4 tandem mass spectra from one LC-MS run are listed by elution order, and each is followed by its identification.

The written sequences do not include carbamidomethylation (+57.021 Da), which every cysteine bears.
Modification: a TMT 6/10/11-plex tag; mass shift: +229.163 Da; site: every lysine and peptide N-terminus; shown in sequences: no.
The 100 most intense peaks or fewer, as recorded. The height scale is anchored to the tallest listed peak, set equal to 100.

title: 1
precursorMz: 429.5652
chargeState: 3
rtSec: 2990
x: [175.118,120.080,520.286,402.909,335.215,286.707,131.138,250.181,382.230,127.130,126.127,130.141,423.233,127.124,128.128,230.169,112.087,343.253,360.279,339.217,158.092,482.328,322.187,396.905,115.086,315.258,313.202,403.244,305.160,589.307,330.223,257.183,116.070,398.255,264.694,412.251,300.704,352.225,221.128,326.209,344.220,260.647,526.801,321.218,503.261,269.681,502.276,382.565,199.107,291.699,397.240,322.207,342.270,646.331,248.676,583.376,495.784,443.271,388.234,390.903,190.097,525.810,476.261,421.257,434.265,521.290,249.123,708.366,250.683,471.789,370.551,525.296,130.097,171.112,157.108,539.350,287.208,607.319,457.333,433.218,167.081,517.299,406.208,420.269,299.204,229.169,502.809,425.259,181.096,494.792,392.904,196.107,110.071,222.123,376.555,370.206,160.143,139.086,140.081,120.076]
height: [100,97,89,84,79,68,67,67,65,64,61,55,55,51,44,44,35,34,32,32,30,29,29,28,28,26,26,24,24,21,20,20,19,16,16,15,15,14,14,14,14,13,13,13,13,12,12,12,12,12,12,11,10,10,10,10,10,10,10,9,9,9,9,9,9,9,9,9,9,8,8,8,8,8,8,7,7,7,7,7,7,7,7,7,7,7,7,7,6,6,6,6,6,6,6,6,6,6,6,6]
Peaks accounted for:
- 175.118: y1
- 322.187: y2
- 423.233: y3
- 520.286: y4
- 260.647: y4²⁺
- 343.253: b1
- 250.181: b2²⁺
- 300.704: b3²⁺
- 157.108: y1-H2O
- 158.092: y1-NH3
- 305.160: y2-NH3
- 406.208: y3-NH3
- 502.276: y4-H2O
- 503.261: y4-NH3
- 589.307: y5-H3PO4
- 482.328: b2-NH3
- 583.376: b3-NH3
- 291.699: b3-H2O²⁺
- 335.215: b4-H3PO4²⁺
- 434.265: b6-H3PO4²⁺
- 315.258: a1
- 396.905: parent-H3PO4³⁺
- 171.112: int(PT-CO)
- 181.096: int(PT-H2O)
- 199.107: int(PT)
- 221.128: int(TF-CO)
- 249.123: int(TF)
- 112.087: Imm-R-NH3
- 120.080: Imm-F
- 230.169: whole tag
- 126.127: tag reporter
- 127.124: tag reporter
- 127.130: tag reporter
- 128.128: tag reporter
- 130.141: tag reporter
- 131.138: tag reporter
- 250.683: b2²⁺+i
- 397.240: parent-H3PO4³⁺+i
- 521.290: y4+i
ID: IRTS[+79.9663]PTFR
Estimated probability: 85%
Next best: IRT[+79.9663]SPTFR [10%]
Monoisotopic mass: 1285.6747 Da
Explained intensity: 60%
Organism: Homo sapiens
Residues the ladder does not order: none

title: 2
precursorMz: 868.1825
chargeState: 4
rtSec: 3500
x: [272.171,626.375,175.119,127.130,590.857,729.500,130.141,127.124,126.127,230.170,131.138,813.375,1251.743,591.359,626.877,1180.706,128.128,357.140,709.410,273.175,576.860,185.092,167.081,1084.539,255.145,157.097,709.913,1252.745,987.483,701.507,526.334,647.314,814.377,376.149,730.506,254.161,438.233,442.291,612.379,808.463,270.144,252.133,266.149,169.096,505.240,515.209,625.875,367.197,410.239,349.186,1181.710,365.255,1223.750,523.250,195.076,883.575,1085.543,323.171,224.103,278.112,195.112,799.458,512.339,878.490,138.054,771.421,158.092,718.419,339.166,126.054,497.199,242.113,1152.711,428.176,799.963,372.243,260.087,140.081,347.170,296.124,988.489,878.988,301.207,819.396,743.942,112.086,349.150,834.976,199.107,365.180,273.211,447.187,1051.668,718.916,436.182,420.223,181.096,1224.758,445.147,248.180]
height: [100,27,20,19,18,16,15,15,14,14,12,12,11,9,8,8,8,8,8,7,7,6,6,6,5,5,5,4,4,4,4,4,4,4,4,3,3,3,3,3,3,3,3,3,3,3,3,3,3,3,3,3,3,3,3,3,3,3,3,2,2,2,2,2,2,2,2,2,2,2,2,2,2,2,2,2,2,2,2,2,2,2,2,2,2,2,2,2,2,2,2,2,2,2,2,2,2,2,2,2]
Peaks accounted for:
- 175.119: y1
- 272.171: y2
- 647.314: y5
- 819.396: y7
- 987.483: y9
- 1084.539: y10
- 301.207: b1
- 372.243: b2
- 729.500: b3
- 365.255: b3²⁺
- 883.575: b5
- 442.291: b5²⁺
- 1051.668: b7
- 526.334: b7²⁺
- 1180.706: b8
- 590.857: b8²⁺
- 1251.743: b9
- 626.375: b9²⁺
- 158.092: y1-NH3
- 254.161: y2-H2O
- 255.145: y2-NH3
- 709.410: b11-H3PO4²⁺
- 808.463: b13-H3PO4²⁺
- 273.211: a1
- 701.507: a3
- 1152.711: a8
- 1223.750: a9
- 157.097: int(SP-CO)
- 167.081: int(SP-H2O)
- 169.096: int(PA)
- 181.096: int(PT-H2O)
- 185.092: int(SP)
- 195.112: int(PP)
- 199.107: int(PT)
- 224.103: int(PSG-H2O)
- 242.113: int(PSG)
- 252.133: int(PGP)
- 260.087: int(SGD)
- 266.149: int(PPA)
- 270.144: int(PTA)
- 323.171: int(PGPA)
- 357.140: int(PSGD)
- 367.197: int(PPAT)
- 376.149: int(PYD)
- 428.176: int(PSGDA)
- 438.233: int(PPATA)
- 447.187: int(APYD)
- 512.339: int(KPG)
- 515.209: int(PSGDAS)
- 523.250: int(PGPAEA)
- 112.086: Imm-R-NH3
- 230.170: whole tag
- 126.127: tag reporter
- 127.124: tag reporter
- 127.130: tag reporter
- 128.128: tag reporter
- 130.141: tag reporter
- 131.138: tag reporter
- 273.175: y2+i
- 591.359: b8²⁺+i
- 626.877: b9²⁺+i
- 709.913: b11-H3PO4²⁺+i
- 730.506: b3+i
- 988.489: y9+i
- 1085.543: y10+i
- 1181.710: b8+i
- 1224.758: a9+i
- 1252.745: b9+i
ID: AAKPGPAEAPS[+79.9663]PTASPSGDASPPATAPYDPR
Estimated probability: 90%
Monoisotopic mass: 3468.6968 Da
Explained intensity: 85%
Organism: Homo sapiens
Residues the ladder does not order: P4-G5, P6-A7, P10-S21, P23-A24, T25-A26, P27-D29

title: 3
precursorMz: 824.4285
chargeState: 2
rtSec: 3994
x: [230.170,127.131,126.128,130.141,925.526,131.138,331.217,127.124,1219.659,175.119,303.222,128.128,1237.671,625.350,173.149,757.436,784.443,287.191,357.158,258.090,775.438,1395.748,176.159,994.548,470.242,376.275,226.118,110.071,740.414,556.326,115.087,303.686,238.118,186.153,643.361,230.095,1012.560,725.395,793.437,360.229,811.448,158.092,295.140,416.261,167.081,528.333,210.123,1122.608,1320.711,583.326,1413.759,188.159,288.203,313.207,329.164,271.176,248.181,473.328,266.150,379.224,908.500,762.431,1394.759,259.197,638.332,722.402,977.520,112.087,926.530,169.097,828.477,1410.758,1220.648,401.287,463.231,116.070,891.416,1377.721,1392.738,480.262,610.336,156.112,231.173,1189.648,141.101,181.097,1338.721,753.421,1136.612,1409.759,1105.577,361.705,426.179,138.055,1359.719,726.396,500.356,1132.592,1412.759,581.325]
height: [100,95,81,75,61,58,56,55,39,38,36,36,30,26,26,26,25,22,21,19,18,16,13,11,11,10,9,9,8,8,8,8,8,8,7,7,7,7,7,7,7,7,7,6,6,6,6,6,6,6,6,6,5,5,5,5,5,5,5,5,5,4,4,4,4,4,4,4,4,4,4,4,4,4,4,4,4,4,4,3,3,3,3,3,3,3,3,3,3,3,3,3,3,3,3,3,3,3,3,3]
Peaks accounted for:
- 175.119: y1
- 288.203: y2
- 401.287: y3
- 500.356: y4
- 757.436: y6
- 379.224: y6²⁺
- 828.477: y7
- 925.526: y8
- 331.217: b1
- 556.326: b3
- 891.416: b6
- 158.092: y1-NH3
- 271.176: y2-NH3
- 643.361: y5-NH3
- 740.414: y6-NH3
- 811.448: y7-NH3
- 908.500: y8-NH3
- 994.548: y9-H3PO4
- 1122.608: y10-H3PO4
- 1219.659: y11-H3PO4
- 610.336: y11-H3PO4²⁺
- 625.350: b4-H3PO4
- 722.402: b5-H3PO4
- 793.437: b6-H3PO4
- 303.222: a1
- 528.333: a3
- 775.438: parent-H3PO4²⁺
- 141.101: int(PA-CO)
- 169.097: int(PA)
- 226.118: int(PQ)
- 230.095: int(PC-CO)
- 258.090: int(PC)
- 266.150: int(PAP)
- 357.158: int(PCV)
- 426.179: int(PAPC)
- 470.242: int(PCVL)
- 583.326: int(PCVLL)
- 638.332: int(PAPCVL)
- 112.087: Imm-R-NH3
- 230.170: whole tag
- 126.128: tag reporter
- 127.124: tag reporter
- 127.131: tag reporter
- 128.128: tag reporter
- 130.141: tag reporter
- 131.138: tag reporter
- 231.173: whole tag+i
- 926.530: y8+i
ID: TPQS[+79.9663]PAPCVLLR
Estimated probability: 99%
Monoisotopic mass: 1646.8418 Da
Explained intensity: 74%
Organism: Homo sapiens
Residues the ladder does not order: P2-Q3, P7-C8

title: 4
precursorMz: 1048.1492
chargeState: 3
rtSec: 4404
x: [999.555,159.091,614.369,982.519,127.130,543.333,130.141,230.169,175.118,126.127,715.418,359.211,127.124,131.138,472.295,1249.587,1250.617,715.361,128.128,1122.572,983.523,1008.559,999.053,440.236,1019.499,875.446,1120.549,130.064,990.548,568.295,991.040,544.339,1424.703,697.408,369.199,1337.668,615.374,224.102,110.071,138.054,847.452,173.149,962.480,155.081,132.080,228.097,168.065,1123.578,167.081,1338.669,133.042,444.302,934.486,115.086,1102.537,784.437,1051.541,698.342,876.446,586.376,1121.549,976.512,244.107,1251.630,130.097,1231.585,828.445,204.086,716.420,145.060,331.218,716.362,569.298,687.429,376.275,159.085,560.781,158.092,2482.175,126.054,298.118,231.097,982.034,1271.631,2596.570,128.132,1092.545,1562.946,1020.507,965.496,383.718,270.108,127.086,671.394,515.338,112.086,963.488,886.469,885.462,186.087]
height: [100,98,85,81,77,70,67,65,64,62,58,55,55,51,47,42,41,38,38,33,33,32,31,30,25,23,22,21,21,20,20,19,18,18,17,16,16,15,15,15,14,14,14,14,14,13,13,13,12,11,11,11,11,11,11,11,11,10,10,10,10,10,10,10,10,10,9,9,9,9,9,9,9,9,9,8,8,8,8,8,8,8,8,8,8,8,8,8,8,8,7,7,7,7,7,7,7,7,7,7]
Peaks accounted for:
- 175.118: y1
- 369.199: y3
- 440.236: y4
- 568.295: y5
- 715.361: y6
- 828.445: y7
- 885.462: y8
- 982.519: y9
- 359.211: b1
- 472.295: b2
- 543.333: b3
- 614.369: b4
- 715.418: b5
- 875.446: b6
- 962.480: b7
- 1019.499: b8
- 1120.549: b9
- 1249.587: b10
- 158.092: y1-NH3
- 965.496: y9-NH3
- 1051.541: y10-H3PO4
- 1122.572: y11-H3PO4
- 1337.668: y14-H3PO4
- 1424.703: y15-H3PO4
- 697.408: b5-H2O
- 1102.537: b9-H2O
- 1231.585: b10-H2O
- 331.218: a1
- 444.302: a2
- 515.338: a3
- 586.376: a4
- 847.452: a6
- 934.486: a7
- 1092.545: a9
- 127.086: int(PG-CO)
- 145.060: int(SG)
- 155.081: int(PG)
- 186.087: int(GQ)
- 231.097: int(TE)
- 244.107: int(WG)
- 110.071: Imm-H
- 112.086: Imm-R-NH3
- 133.042: Imm-C(cam)
- 159.091: Imm-W
- 230.169: whole tag
- 126.127: tag reporter
- 127.124: tag reporter
- 127.130: tag reporter
- 128.128: tag reporter
- 128.132: tag reporter
- 130.141: tag reporter
- 131.138: tag reporter
- 544.339: b3+i
- 569.298: y5+i
- 615.374: b4+i
- 716.362: y6+i
- 716.420: b5+i
- 876.446: b6+i
- 886.469: y8+i
- 963.488: b7+i
- 983.523: y9+i
- 1020.507: b8+i
- 1121.549: b9+i
- 1123.578: y11-H3PO4+i
- 1338.669: y14-H3PO4+i
ID: EIAATCSGTEWGQSSGAAS[+79.9663]PGLFQAGHR
Estimated probability: 99%
Monoisotopic mass: 3141.4178 Da
Explained intensity: 75%
Organism: Homo sapiens
Residues the ladder does not order: W11-S19, G26-H27

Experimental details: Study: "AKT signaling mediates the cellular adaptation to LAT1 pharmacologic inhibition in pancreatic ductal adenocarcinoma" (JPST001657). Sample from Homo sapiens. Protein cleavage by trypsin. Source instrument: Q Exactive.